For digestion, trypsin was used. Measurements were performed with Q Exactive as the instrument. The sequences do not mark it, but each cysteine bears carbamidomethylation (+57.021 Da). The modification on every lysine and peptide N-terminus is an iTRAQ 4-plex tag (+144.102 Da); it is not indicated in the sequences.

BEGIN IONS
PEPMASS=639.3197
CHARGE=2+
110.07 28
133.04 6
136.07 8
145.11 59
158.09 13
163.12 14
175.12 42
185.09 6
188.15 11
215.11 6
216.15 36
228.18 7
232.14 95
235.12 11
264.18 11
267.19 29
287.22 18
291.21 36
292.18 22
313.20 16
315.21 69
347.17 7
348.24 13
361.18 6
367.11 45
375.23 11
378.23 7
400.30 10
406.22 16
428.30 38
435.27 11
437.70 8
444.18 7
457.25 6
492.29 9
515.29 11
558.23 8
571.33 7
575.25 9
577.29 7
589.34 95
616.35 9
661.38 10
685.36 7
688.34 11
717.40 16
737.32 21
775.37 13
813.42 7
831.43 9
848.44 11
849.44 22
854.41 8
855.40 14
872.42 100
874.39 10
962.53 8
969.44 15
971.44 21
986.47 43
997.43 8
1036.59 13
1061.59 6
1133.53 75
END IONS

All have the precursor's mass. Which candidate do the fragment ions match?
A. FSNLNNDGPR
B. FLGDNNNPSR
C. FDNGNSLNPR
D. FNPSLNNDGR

Answer D: FNPSLNNDGR.

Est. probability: 99%
Ions assigned: 145.11 -> cleaved tag, 158.09 -> y1-NH3, 175.12 -> y1, 215.11 -> y2-NH3, 232.14 -> y2, 264.18 -> a1, 292.18 -> b1, 347.17 -> y3, 378.23 -> a2, 406.22 -> b2, 444.18 -> y4-NH3, 558.23 -> y5-NH3, 575.25 -> y5, 688.34 -> y6, 775.37 -> y7, 854.41 -> y8-H2O, 855.40 -> y8-NH3, 872.42 -> y8, 969.44 -> y9-NH3, 986.47 -> y9